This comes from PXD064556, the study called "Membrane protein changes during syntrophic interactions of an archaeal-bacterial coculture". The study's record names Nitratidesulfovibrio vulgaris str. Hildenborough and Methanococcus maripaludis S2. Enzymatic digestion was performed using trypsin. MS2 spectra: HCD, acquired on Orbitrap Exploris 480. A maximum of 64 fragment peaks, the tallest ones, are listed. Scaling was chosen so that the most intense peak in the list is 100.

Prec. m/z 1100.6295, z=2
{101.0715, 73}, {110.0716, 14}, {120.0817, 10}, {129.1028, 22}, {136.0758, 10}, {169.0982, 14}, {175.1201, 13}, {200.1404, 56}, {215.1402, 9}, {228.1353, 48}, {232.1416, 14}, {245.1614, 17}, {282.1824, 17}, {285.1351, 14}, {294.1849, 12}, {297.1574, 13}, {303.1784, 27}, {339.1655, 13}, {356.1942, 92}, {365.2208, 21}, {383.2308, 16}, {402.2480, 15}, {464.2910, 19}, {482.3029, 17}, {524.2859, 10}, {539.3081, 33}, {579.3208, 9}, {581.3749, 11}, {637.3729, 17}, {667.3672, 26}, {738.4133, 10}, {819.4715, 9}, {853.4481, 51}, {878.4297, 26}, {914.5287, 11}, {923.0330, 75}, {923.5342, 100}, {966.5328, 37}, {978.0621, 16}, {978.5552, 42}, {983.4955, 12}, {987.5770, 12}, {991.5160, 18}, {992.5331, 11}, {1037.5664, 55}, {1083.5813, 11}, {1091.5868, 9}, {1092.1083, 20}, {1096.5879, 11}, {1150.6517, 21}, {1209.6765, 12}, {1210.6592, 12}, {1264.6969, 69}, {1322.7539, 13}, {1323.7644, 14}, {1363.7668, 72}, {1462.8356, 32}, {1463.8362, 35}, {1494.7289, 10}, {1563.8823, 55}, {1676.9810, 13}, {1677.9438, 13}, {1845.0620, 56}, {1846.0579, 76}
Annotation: {"923.5342": "y17 2+ iso1", "356.1942": "b3", "1846.0579": "y17 iso1", "923.0330": "y17 2+", "101.0715": "immonium Q", "1363.7668": "y12", "1264.6969": "y11", "1845.0620": "y17", "200.1404": "a2", "1037.5664": "y9", "1563.8823": "y14", "853.4481": "y7", "228.1353": "b2", "978.5552": "y18-NH3 2+", "966.5328": "y8", "1463.8362": "y13 iso1", "539.3081": "y5", "1462.8356": "y13", "303.1784": "y3", "667.3672": "y6", "1150.6517": "y10", "1092.1083": "p-NH3 2+", "282.1824": "PAL internal", "482.3029": "PALTV internal", "637.3729": "b6", "978.0621": "y18-H2O 2+", "383.2308": "PALT internal", "402.2480": "y4", "232.1416": "y2", "169.0982": "PA internal", "110.0716": "immonium H", "339.1655": "b3-NH3", "175.1201": "y1", "297.1574": "QPA internal", "1676.9810": "y15", "738.4133": "b7", "524.2859": "b5", "819.4715": "b8-H2O", "215.1402": "LT internal"}
First choice: NLQPALTVVNLALWQHVAGR
Posterior probability: 0.99
Next best: none in contention
Modifications: none
Precursor error: +7.6 ppm
Protein's organism: Nitratidesulfovibrio vulgaris
Observed mass: 2199.244 Da